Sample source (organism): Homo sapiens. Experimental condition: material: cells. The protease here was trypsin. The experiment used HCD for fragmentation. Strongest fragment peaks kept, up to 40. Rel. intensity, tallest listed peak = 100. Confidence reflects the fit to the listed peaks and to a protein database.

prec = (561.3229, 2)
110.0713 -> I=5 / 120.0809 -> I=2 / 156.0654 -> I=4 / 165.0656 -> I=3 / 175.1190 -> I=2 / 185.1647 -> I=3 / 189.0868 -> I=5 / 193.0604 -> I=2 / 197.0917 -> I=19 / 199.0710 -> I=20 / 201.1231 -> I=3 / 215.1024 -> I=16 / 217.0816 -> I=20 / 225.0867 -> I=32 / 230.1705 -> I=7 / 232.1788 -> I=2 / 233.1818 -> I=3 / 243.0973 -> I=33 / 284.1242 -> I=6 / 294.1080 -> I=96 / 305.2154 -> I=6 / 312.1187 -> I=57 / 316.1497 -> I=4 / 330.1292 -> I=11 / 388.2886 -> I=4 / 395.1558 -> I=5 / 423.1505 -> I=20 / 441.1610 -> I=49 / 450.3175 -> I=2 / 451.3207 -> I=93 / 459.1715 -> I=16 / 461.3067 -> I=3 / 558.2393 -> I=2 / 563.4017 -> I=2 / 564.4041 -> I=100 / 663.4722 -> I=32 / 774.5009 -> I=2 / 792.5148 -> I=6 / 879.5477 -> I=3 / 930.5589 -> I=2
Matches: {"(ac)-AESEVLK(tmtpro)": "55%", "(ac)-ASEEVLK(tmtpro)": "20%", "something unlisted": "25%"}
Assignments under the best match: 189.0868: ES-CO internal | 199.0710: ES-H2O internal | 215.1024: a2 | 217.0816: ES internal | 225.0867: b2-H2O | 243.0973: b2 | 305.2154: intact tag | 312.1187: b3-H2O | 316.1497: SEV internal | 330.1292: b3 | 441.1610: b4-H2O | 451.3207: y1 | 459.1715: b4 | 558.2393: b5 | 564.4041: y2 | 663.4722: y3 | 774.5009: y4-H2O | 792.5148: y4 | 879.5477: y5